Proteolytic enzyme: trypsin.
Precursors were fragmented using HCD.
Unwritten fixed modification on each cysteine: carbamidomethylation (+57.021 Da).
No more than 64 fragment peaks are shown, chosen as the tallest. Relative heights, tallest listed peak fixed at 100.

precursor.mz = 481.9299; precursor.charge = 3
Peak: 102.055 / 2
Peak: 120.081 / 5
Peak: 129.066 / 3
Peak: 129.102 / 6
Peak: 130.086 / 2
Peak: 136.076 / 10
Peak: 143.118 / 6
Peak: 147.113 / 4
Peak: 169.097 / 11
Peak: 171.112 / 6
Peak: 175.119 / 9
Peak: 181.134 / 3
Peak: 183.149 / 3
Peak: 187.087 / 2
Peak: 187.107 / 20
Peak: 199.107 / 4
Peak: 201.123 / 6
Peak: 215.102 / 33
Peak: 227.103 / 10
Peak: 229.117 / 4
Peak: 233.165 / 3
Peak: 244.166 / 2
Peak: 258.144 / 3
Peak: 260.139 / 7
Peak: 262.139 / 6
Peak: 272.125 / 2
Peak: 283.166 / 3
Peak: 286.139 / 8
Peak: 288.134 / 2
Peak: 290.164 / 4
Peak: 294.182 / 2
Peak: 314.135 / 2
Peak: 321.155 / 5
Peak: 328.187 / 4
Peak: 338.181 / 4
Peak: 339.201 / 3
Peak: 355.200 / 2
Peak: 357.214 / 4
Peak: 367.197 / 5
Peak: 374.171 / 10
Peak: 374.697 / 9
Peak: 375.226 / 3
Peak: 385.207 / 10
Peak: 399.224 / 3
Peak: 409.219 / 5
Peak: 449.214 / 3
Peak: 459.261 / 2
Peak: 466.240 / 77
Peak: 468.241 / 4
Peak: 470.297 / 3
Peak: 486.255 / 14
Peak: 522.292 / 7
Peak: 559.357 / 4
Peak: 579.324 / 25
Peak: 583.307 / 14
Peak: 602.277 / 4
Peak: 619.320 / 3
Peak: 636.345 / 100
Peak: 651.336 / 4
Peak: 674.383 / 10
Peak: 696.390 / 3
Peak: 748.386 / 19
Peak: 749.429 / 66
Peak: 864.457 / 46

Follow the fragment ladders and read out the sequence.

The precursor ion at m/z 481.9299 carries charge 3+, so its neutral mass is 1442.768 Da.

y ladder from the C-terminus, baseline water + proton = 19.018:
y1 147.113: +128.095 = K
y2 262.139: +115.026 = D
y3 375.226: +113.087 = L/I
y4 522.292: +147.066 = F
y5 651.336: +129.044 = E
y6 748.386: +97.050 = P
What is left from the last y ion to MH+: 695.39 = a gap, not read here

With a proton (1.007) as the starting point, the b ladder from the N-terminus reads:
b2 258.144: +257.137 = a gap that fits E + K, or R + T (order open)
b3 357.214: +99.070 = V
b4 486.255: +129.041 = E
b5 583.307: +97.052 = P
b6 696.390: +113.083 = L/I

These singly charged ions give only part of the sequence: {257.137}VEPLPEFLDK. Mass does not tell L from I, so L stands for either.

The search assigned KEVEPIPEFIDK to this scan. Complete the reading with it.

- KE: calculated 257.138, observed 257.137
The whole peptide comes to 1442.766 Da, against 1442.768 measured.

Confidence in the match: 99%
Fragment assignments: E immonium at 102.06, F immonium at 120.08, y1-H2O at 129.10, y1-NH3 at 130.09, y1 at 147.11, b2 at 258.14, y2 at 262.14, b3-H2O at 339.20, b3 at 357.21, y6++ at 374.70, y3 at 375.23, b4-H2O at 468.24, b4 at 486.26, y4 at 522.29, b5 at 583.31, y5 at 651.34, b6 at 696.39, y6 at 748.39
Likely also present: VDLGIGAYR/2 at m/z 482.27, with y1 at 175.12, b2 at 215.10, b3 at 328.19, y2 at 338.18, b4 at 385.21, y3 at 409.22, y4 at 466.24, y5 at 579.32, y6 at 636.35, y7 at 749.43, y8 at 864.46